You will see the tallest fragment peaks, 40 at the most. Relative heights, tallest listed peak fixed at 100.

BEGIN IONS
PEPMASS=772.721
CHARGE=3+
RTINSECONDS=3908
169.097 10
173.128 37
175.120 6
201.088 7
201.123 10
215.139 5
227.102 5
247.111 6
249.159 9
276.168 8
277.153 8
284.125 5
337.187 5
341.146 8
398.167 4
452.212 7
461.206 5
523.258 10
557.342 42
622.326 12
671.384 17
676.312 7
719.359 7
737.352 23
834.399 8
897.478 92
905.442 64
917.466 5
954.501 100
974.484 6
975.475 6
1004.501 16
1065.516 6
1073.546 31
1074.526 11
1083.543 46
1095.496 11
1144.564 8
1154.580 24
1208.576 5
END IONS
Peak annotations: 169.097: int(PA), 175.120: y1, 201.088: int(AE), 215.139: int(LT), 227.102: int(PE), 247.111: int(VM[Oxidation]), 249.159: a2, 276.168: y2, 277.153: b2, 284.125: int(DPA), 341.146: int(PEN), 398.167: int(GPEN), 461.206: int(VM[Oxidation]VD), 523.258: b4, 557.342: y5, 622.326: b5, 671.384: y6, 737.352: b6, 834.399: b7, 897.478: y8, 905.442: b8, 954.501: y9, 1004.501: b9, 1073.546: b10-H2O, 1083.543: y10, 1144.564: b11-H2O, 1154.580: y11, 1208.576: y12-NH3
Call: YIVM[Oxidation]VDPAVSAAEGPENPALTR
Certainty: 0.99
Mods: oxidation on M4
Explained intensity: 83%
Bonds covered: 15 of 21
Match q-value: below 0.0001
Organism: Sordaria macrospora
Order not shown by the fragments: Y1-I2, V3-M4, S10-A11, P15-E16, P18-L20

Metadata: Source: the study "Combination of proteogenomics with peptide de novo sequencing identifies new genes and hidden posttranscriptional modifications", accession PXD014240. Source organism: Sordaria macrospora. The sample: strain: R19027 (wild type); genotype: wild type; genome: PRJNA391581; material: mycelium; time: 7 days; medium: BMM liquid medium; method: trypsin digestion, pH 8. The digest was prepared with trypsin.